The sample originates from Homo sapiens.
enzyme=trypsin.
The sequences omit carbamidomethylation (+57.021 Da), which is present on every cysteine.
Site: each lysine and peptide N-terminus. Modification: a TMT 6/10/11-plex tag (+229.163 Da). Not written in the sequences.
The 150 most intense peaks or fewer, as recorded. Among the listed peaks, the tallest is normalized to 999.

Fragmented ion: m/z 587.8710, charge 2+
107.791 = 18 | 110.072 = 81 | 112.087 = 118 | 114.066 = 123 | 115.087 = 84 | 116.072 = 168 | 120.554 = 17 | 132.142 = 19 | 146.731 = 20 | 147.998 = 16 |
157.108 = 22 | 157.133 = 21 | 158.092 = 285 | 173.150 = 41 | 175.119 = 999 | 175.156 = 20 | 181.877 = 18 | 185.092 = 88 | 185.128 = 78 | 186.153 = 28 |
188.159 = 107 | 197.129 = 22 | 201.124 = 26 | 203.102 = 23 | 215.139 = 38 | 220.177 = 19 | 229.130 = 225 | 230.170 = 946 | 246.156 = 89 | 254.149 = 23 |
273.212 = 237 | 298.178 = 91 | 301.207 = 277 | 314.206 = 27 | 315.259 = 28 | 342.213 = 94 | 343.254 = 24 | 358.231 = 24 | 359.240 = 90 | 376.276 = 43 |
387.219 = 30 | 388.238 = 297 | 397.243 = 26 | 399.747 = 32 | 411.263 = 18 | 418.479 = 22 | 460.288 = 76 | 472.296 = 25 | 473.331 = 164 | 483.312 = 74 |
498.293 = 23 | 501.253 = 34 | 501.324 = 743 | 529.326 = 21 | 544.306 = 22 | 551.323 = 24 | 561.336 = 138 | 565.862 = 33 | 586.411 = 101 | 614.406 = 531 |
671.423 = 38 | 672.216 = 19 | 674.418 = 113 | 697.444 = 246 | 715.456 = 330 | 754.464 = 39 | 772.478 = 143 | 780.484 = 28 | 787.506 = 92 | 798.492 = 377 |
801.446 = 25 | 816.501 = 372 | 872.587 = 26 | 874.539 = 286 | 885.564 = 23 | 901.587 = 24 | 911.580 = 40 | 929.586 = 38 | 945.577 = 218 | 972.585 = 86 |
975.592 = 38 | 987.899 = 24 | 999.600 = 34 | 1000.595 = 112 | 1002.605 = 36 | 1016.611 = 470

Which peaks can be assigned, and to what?
112.087 is immonium R-NH3 | 157.108 is y1-H2O | 157.133 is int. LA-CO | 158.092 is y1-NH3 | 175.119 is y1 | 185.092 is int. TT-H2O | 185.128 is int. LA | 197.129 is int. IT-H2O | 201.124 is int. SL | 203.102 is int. TT | 215.139 is int. IT | 229.130 is y2-NH3 | 230.170 is cleaved tag | 246.156 is y2 | 273.212 is a1 | 301.207 is b1 | 314.206 is int. SLI | 342.213 is y3-NH3 | 359.240 is y3 | 388.238 is b2 | 460.288 is y4 | 473.331 is a3 | 483.312 is b3-H2O | 501.324 is b3 | 544.306 is y5-NH3 | 561.336 is y5 | 586.411 is a4 | 614.406 is b4 | 674.418 is y6 | 697.444 is b5-H2O | 715.456 is b5 | 787.506 is y7 | 798.492 is b6-H2O | 816.501 is b6 | 874.539 is y8 | 901.587 is a7 | 911.580 is b7-H2O | 929.586 is b7

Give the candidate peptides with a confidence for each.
{"ASLITTLAR": 0.99}

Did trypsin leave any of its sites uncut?
No missed cleavages.

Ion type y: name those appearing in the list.
y1, y2, y3, y4, y5, y6, y7 and y8.